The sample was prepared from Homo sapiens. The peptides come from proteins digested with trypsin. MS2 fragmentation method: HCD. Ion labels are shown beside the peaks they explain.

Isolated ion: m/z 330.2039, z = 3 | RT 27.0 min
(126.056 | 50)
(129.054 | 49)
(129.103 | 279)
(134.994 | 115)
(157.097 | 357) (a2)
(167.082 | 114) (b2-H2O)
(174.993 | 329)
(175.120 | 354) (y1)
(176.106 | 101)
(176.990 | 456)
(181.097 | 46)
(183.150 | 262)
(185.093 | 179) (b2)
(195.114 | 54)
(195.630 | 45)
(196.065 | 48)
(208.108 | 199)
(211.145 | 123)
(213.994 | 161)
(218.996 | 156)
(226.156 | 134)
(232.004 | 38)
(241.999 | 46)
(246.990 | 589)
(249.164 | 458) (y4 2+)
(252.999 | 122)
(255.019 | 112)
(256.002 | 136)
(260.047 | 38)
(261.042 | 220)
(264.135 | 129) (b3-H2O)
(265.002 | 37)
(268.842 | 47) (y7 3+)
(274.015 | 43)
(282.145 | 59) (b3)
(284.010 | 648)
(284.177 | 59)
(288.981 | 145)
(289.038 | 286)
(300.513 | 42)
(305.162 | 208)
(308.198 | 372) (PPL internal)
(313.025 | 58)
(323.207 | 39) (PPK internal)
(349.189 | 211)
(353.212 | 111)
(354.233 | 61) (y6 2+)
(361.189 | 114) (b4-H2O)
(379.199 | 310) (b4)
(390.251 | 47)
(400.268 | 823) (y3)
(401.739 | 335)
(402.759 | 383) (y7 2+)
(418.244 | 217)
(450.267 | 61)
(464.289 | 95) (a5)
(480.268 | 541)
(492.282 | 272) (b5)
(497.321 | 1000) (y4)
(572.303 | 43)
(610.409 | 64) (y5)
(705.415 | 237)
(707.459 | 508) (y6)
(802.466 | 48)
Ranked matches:
1) PSPPLPPKR (99%)
Modified residues: none
Molecular formula: C46H77N13O11
Source protein: Phosphatase and actin regulator 4 (PHACTR4, Q8IZ21)
Residues: 290-298